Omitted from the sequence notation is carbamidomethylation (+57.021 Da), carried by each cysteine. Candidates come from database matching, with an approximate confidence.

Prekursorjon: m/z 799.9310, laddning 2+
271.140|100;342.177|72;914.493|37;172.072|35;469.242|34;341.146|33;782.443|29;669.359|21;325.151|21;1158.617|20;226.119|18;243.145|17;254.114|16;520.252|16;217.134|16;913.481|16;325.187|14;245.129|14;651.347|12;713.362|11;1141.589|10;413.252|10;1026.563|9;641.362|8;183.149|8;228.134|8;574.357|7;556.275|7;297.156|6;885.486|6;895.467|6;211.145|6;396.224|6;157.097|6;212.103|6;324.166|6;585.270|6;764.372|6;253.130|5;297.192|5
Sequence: NGVAVPFPGADKSIIN
P(correct): 0.90
Modified residues: none | Calculated monoisotopic mass: 1597.8464 Da | Mass error: +0.7 ppm | Matched intensity: 71% | Cleavages seen: 6 of 15 | Taxon: Caenorhabditis elegans | Measured neutral mass: 1597.847 Da | Specificity: one end was not made by the enzyme | Residues whose order the peaks leave open: N1-G2, P6-F7, P8-D11, K12-N16
Annotated peaks:
271.140|100 b3+;342.177|72 b4+;914.493|37 y9+;172.072|35 b2+;469.242|34 internal-PGADK;341.146|33 internal-PGAD;782.443|29 ?;669.359|21 ?;325.151|21 b4-NH3+;1158.617|20 y11+;226.119|18 internal-PGA;243.145|17 a3+;254.114|16 b3-NH3+;520.252|16 ?;217.134|16 internal-PF-CO;913.481|16 ?;325.187|14 ?;245.129|14 internal-PF;651.347|12 ?;713.362|11 ?;1141.589|10 y11-NH3+;413.252|10 ?;1026.563|9 ?;641.362|8 ?;183.149|8 ?;228.134|8 y2-H2O+;574.357|7 y5+;556.275|7 internal-PGADKS;297.156|6 ?;885.486|6 ?;895.467|6 ?;211.145|6 ?;396.224|6 ?;157.097|6 internal-GV;212.103|6 ?;324.166|6 b4-H2O+;585.270|6 internal-PFPGAD;764.372|6 ?;253.130|5 b3-H2O+;297.192|5 ?

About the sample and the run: The sample was sourced from Caenorhabditis elegans. Experimental condition: strain: syp-4::ha(ie29); gfp::cosa-1(meIs8); genotype: HA-tagged SYP-4, GFP-tagged COSA-1; material: meiotic nuclei from germline; time: young adult (48 hours after L1); medium: peptone-enriched nematode growth medium with E. coli OP50; treatment: bait: anti-HA antibody (SYP-4::HA); extract: anti-HA immunoprecipitation, in-gel digestion. Enzymatic digestion was performed using chymotrypsin.